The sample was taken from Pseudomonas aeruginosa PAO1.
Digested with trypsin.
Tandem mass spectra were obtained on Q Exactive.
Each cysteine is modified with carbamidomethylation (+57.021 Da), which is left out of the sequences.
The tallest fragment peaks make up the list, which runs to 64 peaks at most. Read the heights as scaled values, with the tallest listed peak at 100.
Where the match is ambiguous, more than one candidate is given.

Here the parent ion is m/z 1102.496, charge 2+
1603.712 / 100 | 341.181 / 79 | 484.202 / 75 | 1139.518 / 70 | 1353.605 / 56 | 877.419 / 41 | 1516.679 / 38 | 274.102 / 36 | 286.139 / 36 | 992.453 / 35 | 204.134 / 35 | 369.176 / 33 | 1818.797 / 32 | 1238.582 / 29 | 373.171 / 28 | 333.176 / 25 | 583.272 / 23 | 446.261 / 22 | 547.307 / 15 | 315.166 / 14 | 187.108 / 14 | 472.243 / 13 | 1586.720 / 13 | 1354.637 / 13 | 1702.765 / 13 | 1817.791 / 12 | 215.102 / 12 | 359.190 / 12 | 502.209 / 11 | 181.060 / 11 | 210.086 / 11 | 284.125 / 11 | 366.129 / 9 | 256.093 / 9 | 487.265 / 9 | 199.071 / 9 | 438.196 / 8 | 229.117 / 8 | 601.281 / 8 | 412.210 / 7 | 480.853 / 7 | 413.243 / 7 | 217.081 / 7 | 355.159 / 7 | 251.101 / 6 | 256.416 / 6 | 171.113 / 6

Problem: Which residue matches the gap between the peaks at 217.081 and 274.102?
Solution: Here the gap is 57.021, a match for glycine (G) with its residue mass of 57.021.

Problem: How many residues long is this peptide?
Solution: It has 20 residues.

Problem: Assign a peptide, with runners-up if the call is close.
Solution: ESGIDVSYDVFDSNETLEGK
Confidence: 99%

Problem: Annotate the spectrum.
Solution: 171.113 (int(GI)) | 187.108 (y2-NH3) | 199.071 (b2-H2O) | 204.134 (y2) | 215.102 (int(DV)) | 217.081 (b2) | 229.117 (int(ID)) | 251.101 (int(SY)) | 256.093 (b3-H2O) | 274.102 (b3) | 286.139 (int(GID)) | 315.166 (y3-H2O) | 333.176 (y3) | 366.129 (int(SYD)) | 369.176 (b4-H2O) | 373.171 (int(SGID)) | 446.261 (y4) | 484.202 (b5-H2O) | 502.209 (b5) | 547.307 (y5) | 583.272 (b6-H2O) | 601.281 (b6) | 877.419 (y8) | 992.453 (y9) | 1139.518 (y10) | 1238.582 (y11) | 1353.605 (y12) | 1516.679 (y13) | 1603.712 (y14) | 1702.765 (y15) | 1817.791 (y16)

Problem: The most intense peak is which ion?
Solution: The peak at m/z 1603.712 is assigned to y14, which represents the last 14 residues (SYDVFDSNETLEGK), charge 1+.

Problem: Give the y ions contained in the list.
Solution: y2, y3, y4, y5, y8, y9, y10, y11, y12, y13, y14, y15 and y16.

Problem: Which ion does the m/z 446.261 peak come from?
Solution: At m/z 446.261 the ion is y4, which denotes the last 4 residues (LEGK), charge 1+.

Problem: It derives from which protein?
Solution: Spermidine-binding periplasmic protein SpuE (spuE, Q9I6J0), residues 49 to 68.